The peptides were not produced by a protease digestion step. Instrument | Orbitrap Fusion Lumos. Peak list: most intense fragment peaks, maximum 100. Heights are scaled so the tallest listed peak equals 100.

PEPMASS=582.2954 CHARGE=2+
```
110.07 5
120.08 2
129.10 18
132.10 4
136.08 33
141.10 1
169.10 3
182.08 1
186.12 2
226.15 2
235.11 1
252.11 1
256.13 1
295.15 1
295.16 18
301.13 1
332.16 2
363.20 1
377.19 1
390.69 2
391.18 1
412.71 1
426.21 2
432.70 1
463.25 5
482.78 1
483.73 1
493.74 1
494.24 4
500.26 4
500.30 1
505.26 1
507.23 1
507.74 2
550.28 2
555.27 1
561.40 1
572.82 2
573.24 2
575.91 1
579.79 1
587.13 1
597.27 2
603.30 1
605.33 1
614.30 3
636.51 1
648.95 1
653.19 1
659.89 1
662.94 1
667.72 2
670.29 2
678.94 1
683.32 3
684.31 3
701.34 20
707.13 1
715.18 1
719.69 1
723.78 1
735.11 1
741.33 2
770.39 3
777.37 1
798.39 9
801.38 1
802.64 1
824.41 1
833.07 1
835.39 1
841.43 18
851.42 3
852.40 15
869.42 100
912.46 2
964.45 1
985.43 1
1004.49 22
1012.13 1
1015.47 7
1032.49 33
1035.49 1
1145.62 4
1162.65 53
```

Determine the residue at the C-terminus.
L/I = leucine or isoleucine.

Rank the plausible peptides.
KAYHNSPAYL 0.99

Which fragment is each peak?
110.07 [immonium H]; 132.10 [y1]; 136.08 [immonium Y]; 141.10 [internal PA-CO]; 169.10 [internal PA]; 235.11 [internal AY]; 252.11 [internal HN]; 256.13 [internal SPA]; 295.16 [y2]; 301.13 [internal YH]; 332.16 [internal PAY]; 363.20 [b3]; 390.69 [b7-H2O^2+]; 391.18 [b7-NH3^2+]; 426.21 [b8-H2O^2+]; 463.25 [y4]; 500.26 [b4]; 507.74 [b9-H2O^2+]; 550.28 [y5]; 597.27 [b5-NH3]; 614.30 [b5]; 683.32 [b6-H2O]; 684.31 [b6-NH3]; 701.34 [b6]; 770.39 [a7]; 798.39 [b7]; 801.38 [y7]; 841.43 [a8]; 851.42 [b8-H2O]; 852.40 [b8-NH3]; 869.42 [b8]; 964.45 [y8]; 1004.49 [a9]; 1015.47 [b9-NH3]; 1032.49 [b9]; 1035.49 [y9]

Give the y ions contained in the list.
y1, y2, y4, y5, y7, y8 and y9.

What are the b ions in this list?
b3, b4, b5, b6, b7, b8 and b9.

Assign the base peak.
Ion b8 is the peak at m/z 869.42: the first 8 residues (KAYHNSPA), charge 1+.